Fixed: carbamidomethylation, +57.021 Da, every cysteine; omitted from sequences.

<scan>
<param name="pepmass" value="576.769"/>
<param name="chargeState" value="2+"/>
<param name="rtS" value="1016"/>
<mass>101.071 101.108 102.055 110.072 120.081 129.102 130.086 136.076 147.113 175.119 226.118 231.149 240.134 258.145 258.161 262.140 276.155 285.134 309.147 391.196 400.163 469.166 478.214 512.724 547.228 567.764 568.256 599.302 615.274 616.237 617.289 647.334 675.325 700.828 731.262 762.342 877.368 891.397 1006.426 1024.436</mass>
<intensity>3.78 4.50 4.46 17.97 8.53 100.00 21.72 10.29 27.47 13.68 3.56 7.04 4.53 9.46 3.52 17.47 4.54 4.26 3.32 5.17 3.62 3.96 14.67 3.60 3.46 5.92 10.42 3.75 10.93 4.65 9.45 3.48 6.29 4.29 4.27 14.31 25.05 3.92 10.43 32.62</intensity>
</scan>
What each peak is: y1 +K 147.11 | y2 +D 262.14 | y4 +SE 478.21 | y5 +H 615.27 | y7 +DF 877.37 | y8 +F 1024.44 | y8^2 512.72 | b3 +KFD 391.20 | b5 +FH 675.33 | b7 +SE 891.40 | b8 +D 1006.43 | y1-18 129.10 | y1-17 130.09 | b2-18 258.16 | a1 101.11 | a5 647.33 | precursor-18^2 567.76 | precursor-17^2 568.26 | FH internal 285.13 | DFH internal 400.16 | HSED internal 469.17 | FDFH internal 547.23 | immonium E 102.06 | immonium H 110.07 | immonium F 120.08
Assignment: KFDFHSEDK
Conf.: 99%
Molecular formula: C52H73N13O17; Monoisotopic mass: 1151.5247 Da; Share of listed intensity explained: 78%; Cleavages seen: 7 of 8; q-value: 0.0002; Neutral mass: 1151.523 Da; Residues whose order the peaks leave open: S6-E7

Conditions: The peptides come from proteins digested with trypsin. Source instrument: Q Exactive HF-X.